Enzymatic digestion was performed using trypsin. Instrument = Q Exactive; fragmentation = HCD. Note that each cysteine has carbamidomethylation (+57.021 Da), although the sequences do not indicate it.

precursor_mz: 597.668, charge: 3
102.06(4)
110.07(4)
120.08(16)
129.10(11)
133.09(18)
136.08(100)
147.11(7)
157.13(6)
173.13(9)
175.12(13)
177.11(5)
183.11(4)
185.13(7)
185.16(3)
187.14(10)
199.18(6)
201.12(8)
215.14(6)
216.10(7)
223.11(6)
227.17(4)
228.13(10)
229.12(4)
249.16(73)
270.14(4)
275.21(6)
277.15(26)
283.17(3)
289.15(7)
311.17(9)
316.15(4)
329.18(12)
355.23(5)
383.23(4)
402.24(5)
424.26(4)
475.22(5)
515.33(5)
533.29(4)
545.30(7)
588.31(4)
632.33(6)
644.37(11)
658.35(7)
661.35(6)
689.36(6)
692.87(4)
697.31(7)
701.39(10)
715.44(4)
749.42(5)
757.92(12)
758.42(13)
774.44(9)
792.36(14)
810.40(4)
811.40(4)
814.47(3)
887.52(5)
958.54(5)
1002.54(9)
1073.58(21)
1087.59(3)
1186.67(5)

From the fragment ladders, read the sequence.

The neutral mass is 1789.982 Da for the 3+ precursor at m/z 597.668.

Reading from the C-terminal end, the y series starts at water plus a proton (19.018):
y1 147.11: +128.09 = K
y2 275.21: +128.10 = K
y4 533.29: +258.08 = a mass that would fit E + E
y5 661.35: +128.06 = Q
y6 774.44: +113.09 = L/I
y7 887.52: +113.08 = L/I
y8 1002.54: +115.02 = D
y9 1073.58: +71.04 = A
y10 1186.67: +113.09 = L/I
Last y -> MH+ (whole peptide): 604.32 = a stretch of undetermined residues

The steps fix <gap 604.32>LADLLQ<gap 258.08>KK, where a mass stands for residues that they leave open. L stands for leucine or isoleucine, which have the same mass.

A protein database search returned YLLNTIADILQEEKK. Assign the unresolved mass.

YLLNT accounts for the 604.32 gap (calc. 604.322).
EE accounts for the 258.08 gap (calc. 258.085).
Calculated mass 1789.983 Da; observed 1789.982 Da.

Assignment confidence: secure
Peaks accounted for: [(147.11, "y(1)"), (275.21, "y(2)"), (533.29, "y(4)"), (661.35, "y(5)"), (774.44, "y(6)"), (887.52, "y(7)"), (1002.54, "y(8)"), (1073.58, "y(9)"), (1186.67, "y(10)"), (644.37, "y(11)^2"), (701.39, "y(12)^2"), (757.92, "y(13)^2"), (814.47, "y(14)^2"), (277.15, "b(2)"), (129.10, "y(1)-H2O"), (692.87, "y(12)-NH3^2"), (749.42, "y(13)-NH3^2"), (588.31, "b(5)-NH3"), (249.16, "a(2)"), (157.13, "int. IA-CO"), (185.13, "int. IA"), (187.14, "int. TI-CO"), (199.18, "int. LL-CO"), (201.12, "int. DI-CO"), (215.14, "int. TI"), (216.10, "int. NT"), (227.17, "int. LL"), (228.13, "int. LN"), (229.12, "int. DI"), (311.17, "int. LNT-H2O"), (329.18, "int. LNT"), (355.23, "int. ILQ"), (102.06, "immonium E"), (136.08, "immonium Y"), (758.42, "y(13)^2 13C")]